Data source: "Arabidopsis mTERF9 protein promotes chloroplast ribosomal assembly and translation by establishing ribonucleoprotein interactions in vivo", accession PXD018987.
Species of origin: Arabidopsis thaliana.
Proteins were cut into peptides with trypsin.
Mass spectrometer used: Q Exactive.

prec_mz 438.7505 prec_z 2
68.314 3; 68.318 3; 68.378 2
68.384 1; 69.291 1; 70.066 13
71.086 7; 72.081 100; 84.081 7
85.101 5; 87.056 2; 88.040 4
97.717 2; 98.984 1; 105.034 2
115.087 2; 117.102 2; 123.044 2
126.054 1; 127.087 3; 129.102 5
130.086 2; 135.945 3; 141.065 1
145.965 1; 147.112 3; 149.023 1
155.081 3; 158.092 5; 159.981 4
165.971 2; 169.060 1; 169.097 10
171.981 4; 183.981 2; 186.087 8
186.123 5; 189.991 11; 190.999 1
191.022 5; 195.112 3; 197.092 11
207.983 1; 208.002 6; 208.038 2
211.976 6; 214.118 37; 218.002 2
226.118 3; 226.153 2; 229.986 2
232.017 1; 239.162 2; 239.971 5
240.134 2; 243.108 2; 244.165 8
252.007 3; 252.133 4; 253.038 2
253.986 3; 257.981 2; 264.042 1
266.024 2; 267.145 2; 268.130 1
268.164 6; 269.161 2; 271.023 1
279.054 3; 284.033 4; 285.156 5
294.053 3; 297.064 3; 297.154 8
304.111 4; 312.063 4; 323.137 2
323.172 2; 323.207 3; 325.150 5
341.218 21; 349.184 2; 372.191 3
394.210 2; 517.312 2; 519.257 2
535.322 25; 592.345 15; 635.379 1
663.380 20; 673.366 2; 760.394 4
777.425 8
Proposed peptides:
1. VNAGPPPPK (prob. 0.99)
Modified residues: none | Formula: C40H65N11O11 | Calculated monoisotopic mass: 875.4865 Da | Precursor mass error: -0.1 ppm | Neutral mass: 875.486 Da
Ions assigned: [(147.11, "y1"), (244.17, "y2"), (341.22, "y3"), (535.32, "y5"), (268.16, "y5++"), (592.35, "y6"), (663.38, "y7"), (777.43, "y8"), (214.12, "b2"), (285.16, "b3"), (129.10, "y1-H2O"), (130.09, "y1-NH3"), (226.15, "y2-H2O"), (323.21, "y3-H2O"), (760.39, "y8-NH3"), (197.09, "b2-NH3"), (267.15, "b3-H2O"), (268.13, "b3-NH3"), (325.15, "b4-NH3"), (519.26, "b6-NH3"), (186.12, "a2"), (127.09, "int GP-CO"), (155.08, "int GP"), (158.09, "int NA-CO"), (186.09, "int NA"), (195.11, "int PP"), (226.12, "int AGP"), (243.11, "int NAG"), (252.13, "int GPP"), (323.17, "int AGPP"), (349.18, "int GPPP"), (70.07, "Imm-P"), (72.08, "Imm-V"), (84.08, "Imm-K-NH3"), (87.06, "Imm-N")]